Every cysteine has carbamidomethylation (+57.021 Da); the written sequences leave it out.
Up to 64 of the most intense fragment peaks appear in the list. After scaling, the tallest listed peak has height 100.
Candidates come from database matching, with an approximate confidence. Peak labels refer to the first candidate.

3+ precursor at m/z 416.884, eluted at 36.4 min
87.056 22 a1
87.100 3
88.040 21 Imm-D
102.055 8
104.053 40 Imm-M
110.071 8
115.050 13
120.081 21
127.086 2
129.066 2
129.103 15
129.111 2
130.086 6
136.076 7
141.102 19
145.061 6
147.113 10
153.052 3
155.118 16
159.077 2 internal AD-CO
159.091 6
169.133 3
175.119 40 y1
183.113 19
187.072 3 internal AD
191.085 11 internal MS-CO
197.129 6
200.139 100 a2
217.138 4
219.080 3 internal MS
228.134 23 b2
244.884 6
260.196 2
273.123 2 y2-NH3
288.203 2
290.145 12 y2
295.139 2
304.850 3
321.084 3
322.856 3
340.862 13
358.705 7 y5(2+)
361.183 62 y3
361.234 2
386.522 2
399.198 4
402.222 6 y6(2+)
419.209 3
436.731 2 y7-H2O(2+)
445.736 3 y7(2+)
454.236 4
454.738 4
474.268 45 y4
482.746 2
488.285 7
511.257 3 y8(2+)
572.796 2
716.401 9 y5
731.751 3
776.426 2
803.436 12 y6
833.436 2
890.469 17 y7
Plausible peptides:
* NIMSSK(gg)IADR (99%)
Molecular formula: C50H89N17O18S
Bonds covered: 8 of 9
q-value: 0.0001
From protein: Dedicator of cytokinesis protein 8 (Dock8, Q8C147)
Protein positions: 922-931
Residues whose order the peaks leave open: N1-I2

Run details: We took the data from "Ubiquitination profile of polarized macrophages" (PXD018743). The sample analysed here came from Mus musculus. Sample conditions: material: macrophages; treatment: vehicle (PBS); extract: K-ε-GG ubiquitin remnant peptide enrichment. Peptides were generated by digestion with trypsin. The instrument was Q Exactive, and the fragmentation method was HCD.